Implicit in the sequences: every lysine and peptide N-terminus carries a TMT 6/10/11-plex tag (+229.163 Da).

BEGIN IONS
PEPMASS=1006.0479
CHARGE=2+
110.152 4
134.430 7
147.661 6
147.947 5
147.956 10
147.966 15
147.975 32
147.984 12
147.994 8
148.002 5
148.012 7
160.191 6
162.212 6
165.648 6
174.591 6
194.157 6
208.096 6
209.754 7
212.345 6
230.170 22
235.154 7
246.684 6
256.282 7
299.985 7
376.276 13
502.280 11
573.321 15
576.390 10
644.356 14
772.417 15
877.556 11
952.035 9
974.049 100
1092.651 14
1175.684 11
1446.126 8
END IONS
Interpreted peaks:
- y(1)+ +K, 376.276
- y(3)+ +LS, 576.390
- y(6)+ +TLS, 877.556
- y(8)+ +SQ, 1092.651
- b(3)+ +GNT, 502.280
- b(4)+ +A, 573.321
- b(5)+ +A, 644.356
- b(6)+ +Q, 772.417
- y(9)-CH4SO+, 1175.684
- p-CH4SO++, 974.049
- intact tag, 230.170
Peptide: GNTAAQM[Oxidation]SQTLSLSK (prob. 0.99)
Mods: oxidation on M7
Elemental formula: C78[13C]8H149N21[15N]2O29S
Calculated mass: 2010.0821 Da
Intensity explained: 54%
Protein match: Serpin B6 (SERPINB6, A0A8C0T7M8)
Position in protein: 67-81
Organism: Canis lupus
Neutral mass: 2010.081 Da
Order taken from the database: G1-T3, S8-Q9, T10-S12, L13-S14

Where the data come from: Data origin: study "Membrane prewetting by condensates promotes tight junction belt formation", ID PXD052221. Biological source: Canis lupus familiaris. Conditions of this sample: strain: MDCK-II. Proteins were subjected to digestion with trypsin. Acquisition was done on Orbitrap Fusion Lumos.